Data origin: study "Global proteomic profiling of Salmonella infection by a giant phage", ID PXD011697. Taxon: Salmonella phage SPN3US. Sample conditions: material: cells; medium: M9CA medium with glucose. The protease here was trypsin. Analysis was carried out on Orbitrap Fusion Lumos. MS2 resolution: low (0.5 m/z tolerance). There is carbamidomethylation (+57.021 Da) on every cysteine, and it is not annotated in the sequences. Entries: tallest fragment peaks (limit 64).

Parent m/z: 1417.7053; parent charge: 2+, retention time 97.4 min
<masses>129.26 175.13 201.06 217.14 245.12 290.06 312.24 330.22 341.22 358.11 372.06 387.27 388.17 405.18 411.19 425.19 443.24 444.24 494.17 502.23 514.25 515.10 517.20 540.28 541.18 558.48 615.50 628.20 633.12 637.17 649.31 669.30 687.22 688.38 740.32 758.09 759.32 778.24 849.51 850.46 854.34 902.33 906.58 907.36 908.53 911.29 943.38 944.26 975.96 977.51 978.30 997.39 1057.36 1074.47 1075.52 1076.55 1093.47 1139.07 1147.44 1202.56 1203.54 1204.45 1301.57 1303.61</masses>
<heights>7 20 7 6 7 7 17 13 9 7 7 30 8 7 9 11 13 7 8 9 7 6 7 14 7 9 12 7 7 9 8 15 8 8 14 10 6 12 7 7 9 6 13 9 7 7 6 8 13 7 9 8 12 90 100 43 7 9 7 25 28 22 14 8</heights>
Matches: {"ESLLDEAQGADCLMVKPAGAYLDVLR": "99%"}
Mods: only the fixed ones; Elemental formula: C122H200N32O41S2; Theoretical neutral mass: 2833.3990 Da; Mass error: -1.0 ppm; Explained intensity: 46%; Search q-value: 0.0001; Precursor neutral mass: 2833.396 Da; Order not shown by the fragments: E1-S2, A7-G9, A10-M14, V24-L25
What each peak is: {"1074.47": "y10", "387.27": "y3", "1202.56": "y11", "175.13": "y1", "312.24": "b3-H2O", "669.30": "b6-H2O", "1301.57": "y12", "540.28": "b5-H2O", "740.32": "b7-H2O", "330.22": "b3", "443.24": "b4", "906.58": "y8", "778.24": "y6", "615.50": "y5", "425.19": "b4-H2O", "502.23": "y4", "1139.07": "y21^2", "558.48": "b5", "687.22": "b6", "388.17": "y3 M+1", "997.39": "b10-NH3", "849.51": "y7", "977.51": "y9", "541.18": "b5-H2O M+1", "217.14": "b2", "943.38": "b9"}